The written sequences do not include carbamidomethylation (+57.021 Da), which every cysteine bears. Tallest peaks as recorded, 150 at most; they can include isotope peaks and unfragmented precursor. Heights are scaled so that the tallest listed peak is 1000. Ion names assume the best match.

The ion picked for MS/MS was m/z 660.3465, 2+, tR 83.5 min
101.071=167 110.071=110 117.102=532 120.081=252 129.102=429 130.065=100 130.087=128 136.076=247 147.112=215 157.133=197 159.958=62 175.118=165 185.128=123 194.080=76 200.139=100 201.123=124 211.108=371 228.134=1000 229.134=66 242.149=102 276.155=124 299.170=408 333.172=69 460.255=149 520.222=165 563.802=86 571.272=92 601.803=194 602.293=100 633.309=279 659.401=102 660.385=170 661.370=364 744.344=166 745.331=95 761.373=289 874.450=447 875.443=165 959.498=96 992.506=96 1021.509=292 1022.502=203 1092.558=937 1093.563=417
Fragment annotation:
y1 +K: 147.112
y2 +E: 276.155
y4 +DE: 520.222
y5 +L: 633.309
y6 +Q: 761.373
y7 +L: 874.450
y8 +F: 1021.509
y9 +A: 1092.558
b2 +VQ: 228.134
b3 +A: 299.170
y1-18: 129.102
y1-17: 130.087
y6-17: 744.344
y10-18^2: 601.803
y10-17^2: 602.293
b2-17: 211.108
a2: 200.139
int. LQ: 242.149
int. QAFL: 460.255
imm Q: 101.071
imm F: 120.081
y9 M+1: 1093.563
Likeliest peptide: VQAFLQLDEEK
ID confidence: very strong, 99%
Calculated mass: 1318.6769 Da
Precursor error: +1.2 ppm
Bond coverage: 8 of 10
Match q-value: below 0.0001
From protein: Glutamyl-tRNA(Gln) amidotransferase subunit A (gatA, A0ABM5LTF3)
Observed mass: 1318.678 Da
Residues whose order the peaks leave open: V1-Q2, D8-E9

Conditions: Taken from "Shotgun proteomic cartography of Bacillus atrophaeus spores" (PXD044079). The biological source of the sample is Bacillus atrophaeus ATCC 9372. The digest was prepared with trypsin. Acquisition instrument: Q Exactive HF.